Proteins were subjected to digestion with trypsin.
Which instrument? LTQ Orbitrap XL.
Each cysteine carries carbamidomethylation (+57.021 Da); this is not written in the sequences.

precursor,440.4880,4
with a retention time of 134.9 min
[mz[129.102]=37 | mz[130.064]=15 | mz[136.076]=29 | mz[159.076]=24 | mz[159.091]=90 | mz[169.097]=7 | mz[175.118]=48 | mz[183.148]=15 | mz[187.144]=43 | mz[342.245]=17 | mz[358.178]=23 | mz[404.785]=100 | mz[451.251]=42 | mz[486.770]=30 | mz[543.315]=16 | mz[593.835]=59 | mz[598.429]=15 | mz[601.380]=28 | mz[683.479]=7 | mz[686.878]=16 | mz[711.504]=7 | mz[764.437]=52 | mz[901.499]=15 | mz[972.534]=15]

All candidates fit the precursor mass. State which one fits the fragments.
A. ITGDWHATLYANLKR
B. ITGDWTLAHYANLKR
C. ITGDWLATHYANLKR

B, peptide ITGDWTLAHYANLKR.

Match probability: 99%
Annotation: 175.12 -> y1, 601.38 -> y5, 764.44 -> y6, 901.50 -> y7, 451.25 -> y7++, 972.53 -> y8, 486.77 -> y8++, 543.32 -> y9++, 593.84 -> y10++, 686.88 -> y11++, 187.14 -> a2, 159.08 -> int(TG), 136.08 -> immonium Y, 159.09 -> immonium W